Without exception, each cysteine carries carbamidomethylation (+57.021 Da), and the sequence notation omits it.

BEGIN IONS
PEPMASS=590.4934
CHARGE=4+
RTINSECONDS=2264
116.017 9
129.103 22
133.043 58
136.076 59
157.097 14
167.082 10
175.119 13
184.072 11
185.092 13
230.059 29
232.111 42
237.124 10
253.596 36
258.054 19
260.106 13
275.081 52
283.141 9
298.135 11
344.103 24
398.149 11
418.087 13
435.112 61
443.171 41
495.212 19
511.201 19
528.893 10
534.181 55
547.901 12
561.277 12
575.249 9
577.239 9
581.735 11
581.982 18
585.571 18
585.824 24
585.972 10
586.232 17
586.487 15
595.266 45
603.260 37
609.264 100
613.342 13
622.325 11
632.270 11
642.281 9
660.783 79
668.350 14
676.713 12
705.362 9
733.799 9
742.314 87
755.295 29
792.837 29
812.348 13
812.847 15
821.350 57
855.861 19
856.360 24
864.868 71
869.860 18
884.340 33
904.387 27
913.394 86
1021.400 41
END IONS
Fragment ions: 133.043 a1; 136.076 immonium Y; 157.097 int. PS-CO; 167.082 int. PS-H2O; 175.119 y1; 185.092 int. PS; 232.111 int. CV-CO; 258.054 b2-NH3; 260.106 int. CV; 275.081 b2; 298.135 y4++; 418.087 b3-NH3; 435.112 b3; 495.212 y11+++; 511.201 y7++; 528.893 y12+++; 534.181 b4; 547.901 y13+++; 575.249 y8++; 586.232 parent-NH3++++; 586.487 parent-NH3++++ 13C; 595.266 y4; 609.264 y15+++; 632.270 y9++; 642.281 y16+++; 660.783 y10++; 733.799 y11-NH3++; 742.314 y11++; 755.295 y5; 792.837 y12++; 812.348 y13-H2O++; 812.847 y13-H2O++ 13C; 821.350 y13++; 855.861 y14-H2O++; 856.360 y14-NH3++; 864.868 y14++; 884.340 y6; 904.387 y15-H2O++; 913.394 y15++; 1021.400 y7
Assignment: CNCVPSGTYGNKHECPCYR (99%)
Mods: only the fixed ones; Elemental formula: C95H143N31O32S4; Matched intensity: 76%; Bond coverage: 15 of 18; Measured neutral mass: 2357.944 Da

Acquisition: The proteins were cleaved with trypsin. Acquisition: HCD on Orbitrap Exploris 480.